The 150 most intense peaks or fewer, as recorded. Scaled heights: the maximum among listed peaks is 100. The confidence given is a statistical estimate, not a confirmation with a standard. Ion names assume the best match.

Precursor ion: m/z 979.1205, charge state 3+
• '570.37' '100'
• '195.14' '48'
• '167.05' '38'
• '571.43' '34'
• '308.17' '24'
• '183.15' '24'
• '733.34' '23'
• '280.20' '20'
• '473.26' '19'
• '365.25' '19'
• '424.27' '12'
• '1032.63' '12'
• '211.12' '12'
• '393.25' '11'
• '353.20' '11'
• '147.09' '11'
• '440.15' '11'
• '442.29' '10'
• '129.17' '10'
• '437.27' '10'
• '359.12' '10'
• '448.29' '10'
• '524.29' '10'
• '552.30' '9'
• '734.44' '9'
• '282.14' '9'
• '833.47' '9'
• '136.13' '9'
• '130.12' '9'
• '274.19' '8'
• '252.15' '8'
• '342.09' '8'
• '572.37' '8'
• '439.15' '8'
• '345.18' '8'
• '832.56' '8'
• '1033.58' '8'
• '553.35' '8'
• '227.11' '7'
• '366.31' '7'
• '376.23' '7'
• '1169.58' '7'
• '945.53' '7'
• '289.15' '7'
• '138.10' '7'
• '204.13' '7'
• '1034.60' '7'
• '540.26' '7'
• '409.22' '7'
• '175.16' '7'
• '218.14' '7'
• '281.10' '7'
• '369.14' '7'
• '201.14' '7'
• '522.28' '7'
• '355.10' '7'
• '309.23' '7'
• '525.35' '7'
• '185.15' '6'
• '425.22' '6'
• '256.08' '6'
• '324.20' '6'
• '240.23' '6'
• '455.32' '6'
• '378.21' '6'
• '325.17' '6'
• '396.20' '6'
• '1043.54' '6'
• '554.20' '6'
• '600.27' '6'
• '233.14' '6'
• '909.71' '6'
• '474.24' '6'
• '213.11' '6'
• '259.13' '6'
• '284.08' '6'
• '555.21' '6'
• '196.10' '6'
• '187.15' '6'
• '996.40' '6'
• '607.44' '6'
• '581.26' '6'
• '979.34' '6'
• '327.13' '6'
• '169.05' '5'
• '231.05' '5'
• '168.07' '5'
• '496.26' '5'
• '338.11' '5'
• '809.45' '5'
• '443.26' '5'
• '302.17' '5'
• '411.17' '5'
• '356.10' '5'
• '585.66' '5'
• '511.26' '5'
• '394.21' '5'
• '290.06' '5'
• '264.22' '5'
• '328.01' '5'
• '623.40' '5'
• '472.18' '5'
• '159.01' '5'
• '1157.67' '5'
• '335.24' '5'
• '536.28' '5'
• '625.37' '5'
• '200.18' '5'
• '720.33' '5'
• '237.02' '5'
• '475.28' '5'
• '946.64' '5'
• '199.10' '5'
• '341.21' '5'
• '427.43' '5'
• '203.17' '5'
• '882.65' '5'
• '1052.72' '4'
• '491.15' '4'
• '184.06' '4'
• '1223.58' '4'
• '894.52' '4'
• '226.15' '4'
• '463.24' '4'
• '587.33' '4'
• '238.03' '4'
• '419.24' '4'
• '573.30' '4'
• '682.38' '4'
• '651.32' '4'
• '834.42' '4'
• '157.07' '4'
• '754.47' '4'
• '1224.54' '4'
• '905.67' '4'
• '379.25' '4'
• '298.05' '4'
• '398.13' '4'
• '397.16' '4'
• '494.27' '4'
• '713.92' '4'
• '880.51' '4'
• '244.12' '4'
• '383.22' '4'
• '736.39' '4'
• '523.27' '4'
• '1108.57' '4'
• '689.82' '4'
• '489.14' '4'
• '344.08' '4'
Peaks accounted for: 129.17 y1-H2O; 136.13 imm Y; 147.09 y1; 183.15 b2-H3PO4; 218.14 y2; 280.20 b3-H3PO4; 289.15 y3; 359.12 y4-NH3; 376.23 y4; 378.21 b3; 393.25 b4-H3PO4; 473.26 y5; 474.24 y5 M+1; 524.29 b5-H3PO4; 552.30 y6-H2O; 570.37 y6; 571.43 y6 M+1; 625.37 b6-H3PO4; 733.34 y7; 734.44 y7 M+1; 945.53 y9; 946.64 y9 M+1; 1032.63 y10; 1033.58 y10 M+1; 1169.58 y11
Peptide call: LS[Phospho]PIMTEQDDLGDGDVHSLVYPPSAAK
Match probability: 0.70
Close rivals: LSPIMT[Phospho]EQDDLGDGDVHSLVYPPSAAK (0.20)
Same sequence; the site is what is uncertain.
From protein: Forkhead box protein O1 (Foxo1, Q9R1E0)
Residues: 325-351
Organism: Mus musculus

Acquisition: The sample was taken from Mus musculus. Mass spectrometer: Orbitrap Fusion Lumos. Expect fragment mass errors of up to 0.5 m/z.